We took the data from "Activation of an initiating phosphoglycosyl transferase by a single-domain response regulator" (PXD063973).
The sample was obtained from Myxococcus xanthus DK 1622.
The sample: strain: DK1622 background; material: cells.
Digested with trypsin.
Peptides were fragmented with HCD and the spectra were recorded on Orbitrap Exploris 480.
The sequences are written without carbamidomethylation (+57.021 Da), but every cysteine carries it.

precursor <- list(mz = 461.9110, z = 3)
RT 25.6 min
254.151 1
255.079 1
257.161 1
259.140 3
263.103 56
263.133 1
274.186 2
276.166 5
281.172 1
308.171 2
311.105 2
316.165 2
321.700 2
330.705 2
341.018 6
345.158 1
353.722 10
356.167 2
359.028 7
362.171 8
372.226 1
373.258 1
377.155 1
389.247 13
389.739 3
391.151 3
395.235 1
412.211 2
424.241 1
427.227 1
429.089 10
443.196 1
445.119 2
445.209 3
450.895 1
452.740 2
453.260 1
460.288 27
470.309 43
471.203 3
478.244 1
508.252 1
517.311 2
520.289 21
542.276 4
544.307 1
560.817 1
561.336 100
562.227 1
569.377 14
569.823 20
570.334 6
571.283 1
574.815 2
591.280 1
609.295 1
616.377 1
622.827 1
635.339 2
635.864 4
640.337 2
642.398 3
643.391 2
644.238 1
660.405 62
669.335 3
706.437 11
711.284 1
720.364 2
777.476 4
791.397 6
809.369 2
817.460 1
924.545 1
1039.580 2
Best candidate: NMVDFAHVPVVR - 99%
Monoisotopic mass: 1382.7129 Da
Share of listed intensity explained: 29%
Bond coverage: 10 of 11
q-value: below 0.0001
Taxon: Myxococcus xanthus
Neutral mass: 1382.711 Da
Residues whose order the peaks leave open: V11-R12
Fragment assignments:
m/z 257.161: y2-NH3+
m/z 274.186: y2+
m/z 308.171: internal AHV
m/z 345.158: b3+
m/z 353.722: y6++
m/z 373.258: y3+
m/z 389.247: y7++
m/z 470.309: y4+
m/z 520.289: y9++
m/z 560.817: y10-H2O++
m/z 569.377: y5+
m/z 569.823: y10++
m/z 635.339: y11++
m/z 706.437: y6+
m/z 777.476: y7+
m/z 924.545: y8+
m/z 1039.580: y9+
Likely co-fragmented peptide: DFVTALTR [z=2] - b2+ 263.103, y2+ 276.166, b3+ 362.171, y4+ 460.288, y5+ 561.336, y6+ 660.405